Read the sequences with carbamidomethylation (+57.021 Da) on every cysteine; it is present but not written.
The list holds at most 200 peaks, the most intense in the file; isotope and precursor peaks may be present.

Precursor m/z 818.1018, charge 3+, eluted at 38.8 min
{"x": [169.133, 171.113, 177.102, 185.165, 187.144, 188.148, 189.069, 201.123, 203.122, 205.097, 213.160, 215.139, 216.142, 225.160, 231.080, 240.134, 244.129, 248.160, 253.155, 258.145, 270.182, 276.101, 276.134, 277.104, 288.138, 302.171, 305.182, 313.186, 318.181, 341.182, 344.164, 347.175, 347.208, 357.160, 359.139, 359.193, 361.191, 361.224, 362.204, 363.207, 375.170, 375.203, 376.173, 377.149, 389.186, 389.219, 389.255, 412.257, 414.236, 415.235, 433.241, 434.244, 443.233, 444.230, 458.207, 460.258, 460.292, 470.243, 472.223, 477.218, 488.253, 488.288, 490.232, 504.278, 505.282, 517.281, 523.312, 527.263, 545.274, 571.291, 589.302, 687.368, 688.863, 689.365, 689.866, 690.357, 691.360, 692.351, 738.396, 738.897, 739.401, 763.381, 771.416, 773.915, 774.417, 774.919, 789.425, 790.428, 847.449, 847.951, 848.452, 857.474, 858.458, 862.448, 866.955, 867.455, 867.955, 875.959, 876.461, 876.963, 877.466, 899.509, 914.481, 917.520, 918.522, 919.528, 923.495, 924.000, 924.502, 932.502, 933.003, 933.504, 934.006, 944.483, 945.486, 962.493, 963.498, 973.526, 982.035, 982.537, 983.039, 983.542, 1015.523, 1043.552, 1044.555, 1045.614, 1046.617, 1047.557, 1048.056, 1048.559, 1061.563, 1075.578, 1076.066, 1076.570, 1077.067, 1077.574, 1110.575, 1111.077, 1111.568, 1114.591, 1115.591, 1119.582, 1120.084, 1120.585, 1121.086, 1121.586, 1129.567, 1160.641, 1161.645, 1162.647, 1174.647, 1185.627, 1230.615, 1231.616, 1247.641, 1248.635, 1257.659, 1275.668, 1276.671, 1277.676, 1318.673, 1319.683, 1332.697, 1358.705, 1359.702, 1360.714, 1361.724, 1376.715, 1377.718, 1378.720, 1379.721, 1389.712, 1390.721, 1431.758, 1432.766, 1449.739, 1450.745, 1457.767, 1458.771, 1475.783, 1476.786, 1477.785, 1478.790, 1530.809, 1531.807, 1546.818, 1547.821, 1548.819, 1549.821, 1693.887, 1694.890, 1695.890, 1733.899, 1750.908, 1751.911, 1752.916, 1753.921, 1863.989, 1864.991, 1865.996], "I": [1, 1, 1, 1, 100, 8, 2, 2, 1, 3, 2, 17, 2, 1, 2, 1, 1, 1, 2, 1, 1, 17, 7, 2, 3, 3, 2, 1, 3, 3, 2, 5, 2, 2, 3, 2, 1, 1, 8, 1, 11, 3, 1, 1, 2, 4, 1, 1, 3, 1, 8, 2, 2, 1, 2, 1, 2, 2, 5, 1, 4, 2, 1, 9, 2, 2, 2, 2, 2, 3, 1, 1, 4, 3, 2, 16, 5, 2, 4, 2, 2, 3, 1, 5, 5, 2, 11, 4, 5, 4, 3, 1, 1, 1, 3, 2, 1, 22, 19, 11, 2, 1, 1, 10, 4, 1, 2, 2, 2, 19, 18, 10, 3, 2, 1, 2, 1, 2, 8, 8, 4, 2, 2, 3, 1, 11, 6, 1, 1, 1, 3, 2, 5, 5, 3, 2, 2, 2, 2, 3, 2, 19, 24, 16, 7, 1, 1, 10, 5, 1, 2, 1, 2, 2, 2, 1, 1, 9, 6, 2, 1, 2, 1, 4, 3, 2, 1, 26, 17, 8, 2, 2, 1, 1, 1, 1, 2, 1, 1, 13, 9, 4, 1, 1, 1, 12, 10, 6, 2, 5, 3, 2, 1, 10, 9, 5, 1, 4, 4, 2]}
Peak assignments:
ion	m/z
y2 +TK	248.160
y3 +G	305.182
y4 +G	362.204
y5 +A	433.241
y6 +A	504.278
y7 +W	690.357
y8 +V	789.425
y9 +K	917.520
y10 +K	1045.614
y10(2+)	523.312
y11 +D	1160.641
y12 +D	1275.668
y13 +T	1376.715
y13(2+)	688.863
y14 +V	1475.783
y14(2+)	738.396
y15 +A	1546.818
y15(2+)	773.915
y16 +F	1693.887
y16(2+)	847.449
y17 +G	1750.908
y17(2+)	875.959
y18 +L	1863.989
y18(2+)	932.502
y19(2+) +V	982.035
y20(2+) +M	1047.557
y21(2+) +G	1076.066
y22(2+) +S	1119.582
b2 +TI	215.139
b3 +S	302.171
b4 +G	359.193
b5 +M	490.232
b6 +V	589.302
y6-NH3(2+)	244.129
y8-H2O	771.416
y9-H2O	899.509
y12-H2O	1257.659
y13-H2O	1358.705
y14-H2O	1457.767
y14-NH3	1458.771
y17-NH3	1733.899
y17-H2O(2+)	866.955
y18-H2O(2+)	923.495
y19-NH3(2+)	973.526
y22-H2O(2+)	1110.575
b4-H2O	341.182
b5-H2O	472.223
b6-H2O	571.291
a2	187.144
LG internal	171.113
GF-CO internal	177.102
VL-CO internal	185.165
GM internal	189.069
IS internal	201.123
GF internal	205.097
VL internal	213.160
ISG-H2O internal	240.134
ISG internal	258.145
VLG internal	270.182
SGM internal	276.101
GFA internal	276.134
GMV internal	288.138
LGF internal	318.181
SGMV internal	375.170
GFAV internal	375.203
ISGM internal	389.186
LGFA internal	389.219
a2 isotope	188.148
b2 isotope	216.142
SGM internal isotope	277.104
y4 isotope	363.207
SGMV internal isotope	376.173
y5 isotope	434.244
y6 isotope	505.282
y13(2+) isotope	689.365
y13(2+) 2nd isotope	689.866
y7 isotope	691.360
y14(2+) isotope	738.897
y14(2+) 2nd isotope	739.401
y15(2+) isotope	774.417
y15(2+) 2nd isotope	774.919
y8 isotope	790.428
y16(2+) isotope	847.951
y16(2+) 2nd isotope	848.452
y17-H2O(2+) isotope	867.455
y17-H2O(2+) 2nd isotope	867.955
y17(2+) isotope	876.461
y17(2+) 2nd isotope	876.963
y17(2+) 3rd isotope	877.466
y9 isotope	918.522
y9 2nd isotope	919.528
y18-H2O(2+) isotope	924.000
y18-H2O(2+) 2nd isotope	924.502
y18(2+) isotope	933.003
y18(2+) 2nd isotope	933.504
y18(2+) 3rd isotope	934.006
y19(2+) isotope	982.537
y19(2+) 2nd isotope	983.039
y19(2+) 3rd isotope	983.542
y10 isotope	1046.617
y20(2+) isotope	1048.056
y20(2+) 2nd isotope	1048.559
y21(2+) isotope	1076.570
y21(2+) 2nd isotope	1077.067
y21(2+) 3rd isotope	1077.574
y22-H2O(2+) isotope	1111.077
y22(2+) isotope	1120.084
y22(2+) 2nd isotope	1120.585
y22(2+) 3rd isotope	1121.086
y11 isotope	1161.645
y11 2nd isotope	1162.647
y12 isotope	1276.671
y12 2nd isotope	1277.676
y13-H2O isotope	1359.702
y13-H2O 2nd isotope	1360.714
y13-H2O 3rd isotope	1361.724
y13 isotope	1377.718
y13 2nd isotope	1378.720
y13 3rd isotope	1379.721
y14 isotope	1476.786
y14 2nd isotope	1477.785
y14 3rd isotope	1478.790
y15 isotope	1547.821
y15 2nd isotope	1548.819
y15 3rd isotope	1549.821
y16 isotope	1694.890
y16 2nd isotope	1695.890
y17 isotope	1751.911
y17 2nd isotope	1752.916
y17 3rd isotope	1753.921
y18 isotope	1864.991
y18 2nd isotope	1865.996
Candidate peptides:
#1 TISGMVLGFAVTDDKKVWAAGGTK [0.99]
Mods: none
Elemental formula: C110H178N28O33S
Calculated monoisotopic mass: 2451.2832 Da
Explained intensity: 87%
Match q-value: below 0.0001
Species: Flavobacterium johnsoniae

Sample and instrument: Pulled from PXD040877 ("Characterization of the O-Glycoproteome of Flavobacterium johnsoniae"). Sample: Flavobacterium johnsoniae UW101. The sample: strain: UW101; extract: SDS-PAGE gel bands, trypsin digest. Proteolysis was carried out with trypsin. Measurements were performed with Orbitrap Fusion Lumos as the instrument.